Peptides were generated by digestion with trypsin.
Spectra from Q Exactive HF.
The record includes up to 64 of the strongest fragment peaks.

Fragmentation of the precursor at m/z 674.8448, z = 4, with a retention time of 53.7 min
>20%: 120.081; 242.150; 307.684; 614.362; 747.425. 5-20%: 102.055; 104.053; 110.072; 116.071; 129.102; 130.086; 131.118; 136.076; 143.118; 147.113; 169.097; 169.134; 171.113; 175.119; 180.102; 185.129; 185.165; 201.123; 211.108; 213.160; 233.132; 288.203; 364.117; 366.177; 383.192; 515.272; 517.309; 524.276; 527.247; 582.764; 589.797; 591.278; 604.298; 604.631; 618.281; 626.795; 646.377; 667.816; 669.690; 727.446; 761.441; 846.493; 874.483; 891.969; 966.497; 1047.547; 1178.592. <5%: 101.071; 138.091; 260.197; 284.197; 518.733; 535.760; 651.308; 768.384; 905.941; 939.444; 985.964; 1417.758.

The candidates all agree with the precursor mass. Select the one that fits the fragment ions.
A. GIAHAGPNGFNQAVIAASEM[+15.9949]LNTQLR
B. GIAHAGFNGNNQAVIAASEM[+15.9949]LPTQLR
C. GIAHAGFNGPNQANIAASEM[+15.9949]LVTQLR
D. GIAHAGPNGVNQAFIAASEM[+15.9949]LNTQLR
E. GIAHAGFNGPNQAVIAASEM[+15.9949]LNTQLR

The answer is B, GIAHAGFNGNNQAVIAASEM[+15.9949]LPTQLR.

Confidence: 99%
Marked peaks:
101.07	imm Q
102.06	imm E
104.05	imm M
110.07	imm H
120.08	imm F
143.12	a2+
171.11	b2+
175.12	y1+
185.13	internal-IA
185.17	internal-VI-CO
213.16	internal-VI
242.15	b3+
284.20	internal-AVI
288.20	y2+
307.68	y5++
364.12	internal-SEM[+15.9949]
517.31	y4+
518.73	b11-NH3++
527.25	b11++
582.76	b12-NH3++
591.28	b12++
614.36	y5+
618.28	b13-NH3++
626.80	b13++
667.82	b14-NH3++
727.45	y6+
768.38	b8+
874.48	y7+
939.44	b10+